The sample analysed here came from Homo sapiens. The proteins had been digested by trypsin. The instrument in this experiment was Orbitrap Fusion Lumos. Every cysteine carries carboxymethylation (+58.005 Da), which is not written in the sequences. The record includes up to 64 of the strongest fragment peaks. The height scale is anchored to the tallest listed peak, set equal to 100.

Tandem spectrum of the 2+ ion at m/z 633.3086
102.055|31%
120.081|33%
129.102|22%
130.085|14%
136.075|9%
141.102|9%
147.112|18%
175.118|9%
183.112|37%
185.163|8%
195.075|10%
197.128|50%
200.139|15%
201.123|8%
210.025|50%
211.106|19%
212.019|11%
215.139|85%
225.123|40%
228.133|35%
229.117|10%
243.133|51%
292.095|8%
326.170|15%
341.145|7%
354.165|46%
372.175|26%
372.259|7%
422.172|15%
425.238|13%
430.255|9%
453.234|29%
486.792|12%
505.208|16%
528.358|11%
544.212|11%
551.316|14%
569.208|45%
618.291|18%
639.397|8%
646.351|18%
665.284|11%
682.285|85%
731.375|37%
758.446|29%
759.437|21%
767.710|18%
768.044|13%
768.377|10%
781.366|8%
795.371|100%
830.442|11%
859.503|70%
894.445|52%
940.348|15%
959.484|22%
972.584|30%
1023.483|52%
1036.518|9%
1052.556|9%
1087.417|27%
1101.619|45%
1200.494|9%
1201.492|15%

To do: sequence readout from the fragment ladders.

The 2+ precursor ion, m/z 633.3086, has neutral mass 1264.603 Da.

From the C-terminus, the y series, with water plus one proton (19.018) as its origin:
y1 147.112: +128.094 = K
y3 422.172: +275.060 = possibly C(+58.01) + N
y4 569.208: +147.036 = M(+15.99)
y5 682.285: +113.077 = L/I
y6 795.371: +113.086 = L/I
y7 894.445: +99.074 = V
y8 1023.483: +129.038 = E
Gap between the last y ion and the whole peptide (MH+): 242.13 = possibly E + L/I, or K + N

b ladder (N-terminus first), start = proton (1.007):
b2 243.133: +242.126 = possibly E + L/I, or K + N
b3 372.175: +129.042 = E

Partial sequence: {242.126}EVLLM(+15.99){275.060}K. Any L could be I.

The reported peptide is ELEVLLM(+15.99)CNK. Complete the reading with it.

242.126: EL, 242.127 by calculation
275.060: C(+58.01)N, 275.058 by calculation
Its calculated mass is 1264.604 Da, and the precursor gives 1264.603.

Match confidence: secure
Labelled peaks: 102.06 (a1), 129.10 (y1-H2O), 130.09 (y1-NH3), 147.11 (y1), 201.12 (internal EV-CO), 211.11 (internal EV-H2O), 215.14 (a2), 225.12 (b2-H2O), 229.12 (internal EV), 243.13 (b2), 354.17 (b3-H2O), 372.18 (b3), 422.17 (y3), 453.23 (b4-H2O), 505.21 (y4-CH4SO), 569.21 (y4), 618.29 (y5-CH4SO), 682.29 (y5), 731.38 (y6-CH4SO), 795.37 (y6), 830.44 (y7-CH4SO), 894.45 (y7), 959.48 (y8-CH4SO), 1023.48 (y8)